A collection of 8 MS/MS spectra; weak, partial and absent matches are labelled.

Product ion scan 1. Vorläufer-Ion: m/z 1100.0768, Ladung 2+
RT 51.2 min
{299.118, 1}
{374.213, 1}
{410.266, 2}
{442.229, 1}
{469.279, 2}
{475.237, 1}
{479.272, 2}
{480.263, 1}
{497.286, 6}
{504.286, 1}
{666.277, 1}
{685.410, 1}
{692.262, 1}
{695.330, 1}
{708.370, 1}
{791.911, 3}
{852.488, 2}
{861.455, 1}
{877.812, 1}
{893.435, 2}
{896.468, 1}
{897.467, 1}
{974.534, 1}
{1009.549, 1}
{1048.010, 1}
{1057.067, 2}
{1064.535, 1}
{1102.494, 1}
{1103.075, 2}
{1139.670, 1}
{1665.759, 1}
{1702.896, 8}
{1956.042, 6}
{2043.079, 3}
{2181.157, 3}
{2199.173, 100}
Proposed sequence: GVSGPVPNGPTLDIASSLYQAR
Chance of being right: 60%
Close rivals: none of these 40%
Marked peaks: 2199.173 p | 1702.896 y16 | 1956.042 y19 | 497.286 b6 | 2043.079 y20 | 479.272 b6-18 | 374.213 y3 | 708.370 b8

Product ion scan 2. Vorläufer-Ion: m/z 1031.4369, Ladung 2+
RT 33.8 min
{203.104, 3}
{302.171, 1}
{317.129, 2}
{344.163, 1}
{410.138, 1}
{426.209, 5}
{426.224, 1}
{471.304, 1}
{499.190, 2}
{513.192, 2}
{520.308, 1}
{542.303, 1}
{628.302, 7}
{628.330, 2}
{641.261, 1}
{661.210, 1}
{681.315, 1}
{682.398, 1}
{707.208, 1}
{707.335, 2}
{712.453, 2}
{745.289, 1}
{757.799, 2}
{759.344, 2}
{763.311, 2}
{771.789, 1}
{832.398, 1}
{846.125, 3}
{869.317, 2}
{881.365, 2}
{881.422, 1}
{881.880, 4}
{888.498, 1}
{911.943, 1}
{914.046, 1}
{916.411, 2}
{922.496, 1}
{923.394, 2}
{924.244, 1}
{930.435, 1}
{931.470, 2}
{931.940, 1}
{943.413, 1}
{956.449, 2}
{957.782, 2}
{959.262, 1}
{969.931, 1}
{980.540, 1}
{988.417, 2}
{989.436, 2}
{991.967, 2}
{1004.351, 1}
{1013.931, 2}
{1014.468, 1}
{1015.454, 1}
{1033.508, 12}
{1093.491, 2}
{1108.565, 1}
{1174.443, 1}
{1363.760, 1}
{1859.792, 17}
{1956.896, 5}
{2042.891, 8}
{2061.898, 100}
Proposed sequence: KKDEEEDNWEMPGGDVPS
Chance of being right: 90%
Close rivals: nothing close
Formula: C86H128N22O35S
Order taken from the database: K1-E6, D7-N8, W9-M11, P12-D15, P17-S18
Marked peaks: 1859.792 b16 | 628.302 y7 | 203.104 y2 | 759.344 b6 | 757.799 b12-17(2+) | 988.417 b8 | 302.171 y3 | 969.931 b17-18(2+)

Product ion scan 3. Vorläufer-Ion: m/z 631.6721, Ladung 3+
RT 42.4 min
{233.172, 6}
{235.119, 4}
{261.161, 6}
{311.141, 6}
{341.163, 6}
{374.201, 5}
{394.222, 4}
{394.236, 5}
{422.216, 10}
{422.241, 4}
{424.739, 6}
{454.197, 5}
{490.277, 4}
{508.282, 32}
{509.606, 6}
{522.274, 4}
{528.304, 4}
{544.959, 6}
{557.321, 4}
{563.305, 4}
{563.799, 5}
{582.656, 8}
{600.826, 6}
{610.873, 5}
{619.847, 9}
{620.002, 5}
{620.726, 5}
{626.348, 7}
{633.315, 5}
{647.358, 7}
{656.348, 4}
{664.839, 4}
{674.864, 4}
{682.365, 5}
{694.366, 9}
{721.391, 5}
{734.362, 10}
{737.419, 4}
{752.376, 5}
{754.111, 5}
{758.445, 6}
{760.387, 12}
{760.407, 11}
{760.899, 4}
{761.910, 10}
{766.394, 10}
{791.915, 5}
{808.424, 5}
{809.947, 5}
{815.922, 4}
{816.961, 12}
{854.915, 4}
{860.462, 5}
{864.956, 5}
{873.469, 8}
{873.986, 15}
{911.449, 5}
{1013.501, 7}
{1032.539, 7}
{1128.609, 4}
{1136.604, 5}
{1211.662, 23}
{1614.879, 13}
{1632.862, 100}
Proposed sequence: FLLGNHPNELLHPYTK
Chance of being right: 90%
Close rivals: nothing close
Formula: C89H133N23O23
Order taken from the database: G4-N5, P7-H12, P13-K16
Marked peaks: 1632.862 y14 | 508.282 y4 | 1211.662 y10 | 1614.879 y14-18 | 760.387 y13(2+) | 422.216 int. LGNH | 582.656 y15(3+) | 873.469 y15(2+) | 261.161 b2 | 544.959 y14(3+) | 808.424 y14-17(2+) | 864.956 b15-18(2+) | 682.365 b6 | 674.864 y11(2+) | 490.277 y4-18

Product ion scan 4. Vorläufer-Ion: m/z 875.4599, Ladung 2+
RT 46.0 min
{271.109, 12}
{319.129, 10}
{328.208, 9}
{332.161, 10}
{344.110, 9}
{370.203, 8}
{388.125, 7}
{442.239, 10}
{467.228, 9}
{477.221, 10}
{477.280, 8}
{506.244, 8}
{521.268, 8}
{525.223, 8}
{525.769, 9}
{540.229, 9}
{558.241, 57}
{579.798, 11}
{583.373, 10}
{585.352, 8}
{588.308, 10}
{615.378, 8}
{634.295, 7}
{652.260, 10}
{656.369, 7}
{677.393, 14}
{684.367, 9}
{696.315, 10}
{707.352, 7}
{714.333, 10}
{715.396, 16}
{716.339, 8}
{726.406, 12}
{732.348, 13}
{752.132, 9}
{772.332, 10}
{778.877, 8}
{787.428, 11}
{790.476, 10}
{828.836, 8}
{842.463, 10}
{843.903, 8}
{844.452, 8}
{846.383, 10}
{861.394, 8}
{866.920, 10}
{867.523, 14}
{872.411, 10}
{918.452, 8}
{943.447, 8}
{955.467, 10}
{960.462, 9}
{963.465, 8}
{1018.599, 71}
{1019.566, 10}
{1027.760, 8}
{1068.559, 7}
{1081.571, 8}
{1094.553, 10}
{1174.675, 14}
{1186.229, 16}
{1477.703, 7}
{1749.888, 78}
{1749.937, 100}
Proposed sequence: GSGTC(+57.02)LGVVEIVTTTQK
Chance of being right: 90%
Close rivals: nothing close
Formula: C73H128N20O27S
Order taken from the database: G1-L6, G7-V8, V9-E10, V12-T13, T14-K17
Marked peaks: 1749.937 p | 1018.599 y9 | 558.241 b6-18 | 715.396 y13-18(2+) | 677.393 y6 | 1174.675 y11 | 732.348 b8 | 790.476 y7 | 714.333 b8-18 | 960.462 b10 | 477.280 y4

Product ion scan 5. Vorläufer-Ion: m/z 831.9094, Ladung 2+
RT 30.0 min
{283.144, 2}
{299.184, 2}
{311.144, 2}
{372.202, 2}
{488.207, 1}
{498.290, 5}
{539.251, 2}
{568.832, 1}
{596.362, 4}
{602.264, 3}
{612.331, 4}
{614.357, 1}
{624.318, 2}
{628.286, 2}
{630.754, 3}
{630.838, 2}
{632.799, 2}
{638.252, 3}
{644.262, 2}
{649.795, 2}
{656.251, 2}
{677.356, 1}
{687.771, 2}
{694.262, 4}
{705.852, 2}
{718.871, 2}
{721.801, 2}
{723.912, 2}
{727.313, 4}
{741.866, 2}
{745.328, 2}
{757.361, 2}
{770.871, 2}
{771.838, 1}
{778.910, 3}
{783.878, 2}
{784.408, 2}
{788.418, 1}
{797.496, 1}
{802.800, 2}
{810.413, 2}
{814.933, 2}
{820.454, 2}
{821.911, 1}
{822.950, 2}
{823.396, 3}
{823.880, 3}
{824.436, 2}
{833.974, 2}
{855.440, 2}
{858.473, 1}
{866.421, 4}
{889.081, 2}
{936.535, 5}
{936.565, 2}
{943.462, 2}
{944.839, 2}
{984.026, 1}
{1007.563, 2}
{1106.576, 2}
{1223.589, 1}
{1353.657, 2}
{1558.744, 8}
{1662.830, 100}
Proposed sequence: YFETDAPKDVPGAPR
Chance of being right: 90%
Close rivals: nothing close
Formula: C75H111N19O24
Order taken from the database: Y1-F2, T4-D5, P7-D9, V10-R15
Marked peaks: 1662.830 p | 936.535 y9 | 612.331 y12(2+) | 596.362 y6 | 727.313 b6 | 823.396 p-17(2+) | 638.252 b5-18 | 311.144 b2 | 1007.563 y10 | 656.251 b5 | 283.144 a2 | 741.866 y14-17(2+)

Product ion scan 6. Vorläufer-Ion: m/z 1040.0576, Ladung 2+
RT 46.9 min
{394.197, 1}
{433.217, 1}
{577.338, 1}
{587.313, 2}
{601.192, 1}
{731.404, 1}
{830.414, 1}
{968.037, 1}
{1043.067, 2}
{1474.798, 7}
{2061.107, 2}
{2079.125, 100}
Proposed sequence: SSAVFIPHGPGAVSDVAAQIR
Chance of being right: 60%
Close rivals: none of these 40%
Marked peaks: 1474.798 y15 | 587.313 b6-18

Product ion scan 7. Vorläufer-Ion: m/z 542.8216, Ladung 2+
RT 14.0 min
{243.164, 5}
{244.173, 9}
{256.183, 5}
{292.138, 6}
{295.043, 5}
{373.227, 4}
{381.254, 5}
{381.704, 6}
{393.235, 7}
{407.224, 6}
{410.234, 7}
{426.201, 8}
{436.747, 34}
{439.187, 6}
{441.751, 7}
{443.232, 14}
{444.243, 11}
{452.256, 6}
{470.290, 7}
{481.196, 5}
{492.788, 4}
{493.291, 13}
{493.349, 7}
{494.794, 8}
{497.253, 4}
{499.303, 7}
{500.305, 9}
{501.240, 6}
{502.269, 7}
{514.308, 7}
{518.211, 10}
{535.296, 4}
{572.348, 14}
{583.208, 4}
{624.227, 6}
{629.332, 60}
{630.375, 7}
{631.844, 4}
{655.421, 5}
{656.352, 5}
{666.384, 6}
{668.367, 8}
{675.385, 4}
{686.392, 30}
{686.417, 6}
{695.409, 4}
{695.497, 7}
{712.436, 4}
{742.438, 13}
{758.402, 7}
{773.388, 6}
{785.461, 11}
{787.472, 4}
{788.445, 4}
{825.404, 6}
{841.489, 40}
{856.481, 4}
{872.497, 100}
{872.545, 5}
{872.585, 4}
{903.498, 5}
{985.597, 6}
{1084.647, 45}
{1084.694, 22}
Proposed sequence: VISVNKAEPK
Chance of being right: 99%
Close rivals: nothing close
Formula: C48H85N13O15
Order taken from the database: P9-K10
Marked peaks: 872.497 y8 | 1084.647 p | 841.489 b8 | 436.747 y8(2+) | 686.392 y6 | 572.348 y5 | 443.232 int. NKAE | 493.291 y9(2+) | 785.461 y7 | 444.243 y4 | 244.173 y2 | 393.235 y7(2+) | 985.597 y9 | 381.254 b4-18 | 712.436 b7 | 695.409 b7-17

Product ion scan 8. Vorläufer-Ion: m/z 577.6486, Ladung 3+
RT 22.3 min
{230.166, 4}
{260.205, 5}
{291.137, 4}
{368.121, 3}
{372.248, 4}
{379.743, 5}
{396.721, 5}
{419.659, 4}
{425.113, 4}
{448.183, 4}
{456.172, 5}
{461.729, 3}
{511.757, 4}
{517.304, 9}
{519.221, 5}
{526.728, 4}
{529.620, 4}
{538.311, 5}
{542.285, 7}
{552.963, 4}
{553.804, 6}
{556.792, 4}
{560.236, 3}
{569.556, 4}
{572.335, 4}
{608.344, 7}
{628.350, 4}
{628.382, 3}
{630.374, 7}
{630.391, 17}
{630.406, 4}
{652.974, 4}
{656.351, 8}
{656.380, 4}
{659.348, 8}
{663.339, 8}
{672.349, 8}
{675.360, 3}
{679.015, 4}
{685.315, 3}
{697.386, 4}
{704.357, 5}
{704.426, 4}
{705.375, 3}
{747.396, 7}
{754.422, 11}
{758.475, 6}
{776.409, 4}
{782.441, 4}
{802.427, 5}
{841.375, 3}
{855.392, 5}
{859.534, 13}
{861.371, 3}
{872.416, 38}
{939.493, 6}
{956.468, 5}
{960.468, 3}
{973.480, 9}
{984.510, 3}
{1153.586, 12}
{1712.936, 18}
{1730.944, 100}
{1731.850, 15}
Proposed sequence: RLEQETDTKIEQLK
Chance of being right: 90%
Close rivals: nothing close
Formula: C73H127N21O27
Order taken from the database: R1-E5, T6-D7, Q12-K14
Marked peaks: 1730.944 p | 872.416 b7 | 859.534 y7 | 973.480 b8 | 517.304 y4 | 672.349 b11(2+) | 663.339 b11-18(2+) | 656.351 b5 | 542.285 b9-18(2+) | 630.374 y5 | 758.475 y6 | 538.311 y9(2+) | 379.743 y6(2+) | 855.392 b7-17 | 628.350 a5

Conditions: Sample: Arabidopsis thaliana. Sample details: material: seedlings; time: 10 days; extract: anti-GFP immunoprecipitation. Enzyme used for proteolysis: trypsin. Run on timsTOF Pro, fragmented with CID.